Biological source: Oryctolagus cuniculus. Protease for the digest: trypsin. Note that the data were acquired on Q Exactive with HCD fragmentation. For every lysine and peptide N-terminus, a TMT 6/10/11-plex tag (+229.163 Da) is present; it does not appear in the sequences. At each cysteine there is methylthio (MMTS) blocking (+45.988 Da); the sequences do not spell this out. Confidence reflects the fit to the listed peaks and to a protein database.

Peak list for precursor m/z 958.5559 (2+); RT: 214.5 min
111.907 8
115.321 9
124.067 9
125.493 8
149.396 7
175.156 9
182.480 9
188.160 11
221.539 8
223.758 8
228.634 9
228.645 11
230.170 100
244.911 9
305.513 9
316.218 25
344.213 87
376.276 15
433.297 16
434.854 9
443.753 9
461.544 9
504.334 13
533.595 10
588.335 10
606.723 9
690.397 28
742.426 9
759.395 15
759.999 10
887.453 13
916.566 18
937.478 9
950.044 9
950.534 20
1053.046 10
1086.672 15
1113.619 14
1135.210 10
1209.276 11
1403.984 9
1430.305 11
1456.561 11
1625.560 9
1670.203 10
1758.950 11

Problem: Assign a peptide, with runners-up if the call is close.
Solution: NPFGNAGLLIGEAGK
Reliability: very high, 99%

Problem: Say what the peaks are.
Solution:
230.170: tag ion
316.218: a1
344.213: b1
376.276: y1
433.297: y2
504.334: y3
588.335: b3
690.397: y5
759.395: b5
887.453: b7
916.566: y7
950.044: precursor-NH3++
1086.672: y9
1113.619: b9

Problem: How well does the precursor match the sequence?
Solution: The theoretical value, m/z 958.5539, yields a relative error of +2.1 ppm.

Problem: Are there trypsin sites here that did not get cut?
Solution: Zero.